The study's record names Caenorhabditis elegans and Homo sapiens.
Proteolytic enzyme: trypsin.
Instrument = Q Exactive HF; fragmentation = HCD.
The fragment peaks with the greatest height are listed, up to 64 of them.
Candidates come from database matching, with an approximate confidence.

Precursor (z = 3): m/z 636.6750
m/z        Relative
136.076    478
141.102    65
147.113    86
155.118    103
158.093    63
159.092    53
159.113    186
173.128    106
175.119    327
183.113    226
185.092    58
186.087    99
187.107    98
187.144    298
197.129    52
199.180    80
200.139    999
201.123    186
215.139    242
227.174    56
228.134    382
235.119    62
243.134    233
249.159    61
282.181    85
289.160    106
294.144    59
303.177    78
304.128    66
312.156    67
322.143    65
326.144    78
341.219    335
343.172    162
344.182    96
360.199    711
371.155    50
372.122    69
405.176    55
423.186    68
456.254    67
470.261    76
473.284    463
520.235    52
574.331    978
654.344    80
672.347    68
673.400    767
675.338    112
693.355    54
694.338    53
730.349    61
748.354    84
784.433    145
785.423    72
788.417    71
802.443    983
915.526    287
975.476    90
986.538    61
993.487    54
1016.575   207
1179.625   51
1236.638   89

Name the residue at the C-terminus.
Arginine [R].

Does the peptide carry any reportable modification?
No modifications to list.

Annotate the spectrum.
y1 +R 175.119
y2 +Q 303.177
y3 +G 360.199
y4 +I 473.284
y5 +T 574.331
y6 +V 673.400
y7 +E 802.443
y8 +I 915.526
y9 +T 1016.575
b2 +NL 228.134
b3 +L 341.219
b4 +E 470.261
b9 993.487
y1-NH3 158.093
y3-NH3 343.172
y4-NH3 456.254
y7-H2O 784.433
y7-NH3 785.423
b6-H2O 654.344
b9-H2O 975.476
a2 200.139
internal-VT-CO 173.128
internal-VT-H2O 183.113
internal-GQ 186.087
internal-TI-CO 187.144
internal-TI-H2O 197.129
internal-LL-CO 199.180
internal-VT 201.123
internal-TI 215.139
internal-LL 227.174
internal-LE 243.134
internal-TGY-H2O 304.128
internal-TGY 322.143
internal-LET 344.182
internal-TTGY 423.186
immonium Y 136.076

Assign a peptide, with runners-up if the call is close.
{"NLLETTGYTIEVTIGQR": 0.99}

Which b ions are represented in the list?
b2, b3, b4 and b9.